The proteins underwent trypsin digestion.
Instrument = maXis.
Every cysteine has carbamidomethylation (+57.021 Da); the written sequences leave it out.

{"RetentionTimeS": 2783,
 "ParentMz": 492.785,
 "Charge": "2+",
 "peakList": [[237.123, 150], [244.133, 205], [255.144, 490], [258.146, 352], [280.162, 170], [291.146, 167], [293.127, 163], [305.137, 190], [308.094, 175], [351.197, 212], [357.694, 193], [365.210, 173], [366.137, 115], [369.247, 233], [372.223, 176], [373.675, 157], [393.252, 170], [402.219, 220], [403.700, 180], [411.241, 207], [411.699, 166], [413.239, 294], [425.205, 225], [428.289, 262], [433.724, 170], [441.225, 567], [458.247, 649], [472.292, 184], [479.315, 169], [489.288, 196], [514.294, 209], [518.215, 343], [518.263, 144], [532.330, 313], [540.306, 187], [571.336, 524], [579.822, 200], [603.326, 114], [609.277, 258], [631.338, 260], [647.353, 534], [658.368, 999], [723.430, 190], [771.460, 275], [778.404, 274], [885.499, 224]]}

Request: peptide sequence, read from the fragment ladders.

The 2+ precursor at m/z 492.785 corresponds to a neutral mass of 983.555 Da.

The y series goes from the C-terminus, and its starting value is water plus a proton (19.018):
y? 458.247: +439.229 = unidentified residues
y? 571.336: +113.089 = L/I
y? 658.368: +87.032 = S
y? 771.460: +113.092 = L/I
y? 885.499: +114.039 = N
How far from the last y ion to MH+? 99.06 = V

So far the sequence reads VNLSL<439.229>, with masses in place of the unread parts. I and L are not distinguished.

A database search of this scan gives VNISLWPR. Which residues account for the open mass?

439.229: WPR, 439.233 by calculation
Its calculated mass is 983.555 Da, and the precursor gives 983.555.

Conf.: 99%
Explained peaks: y2-NH3+ = 255.144; y3-NH3+ = 441.225; y3+ = 458.247; y4+ = 571.336; y5+ = 658.368; y6+ = 771.460; y7+ = 885.499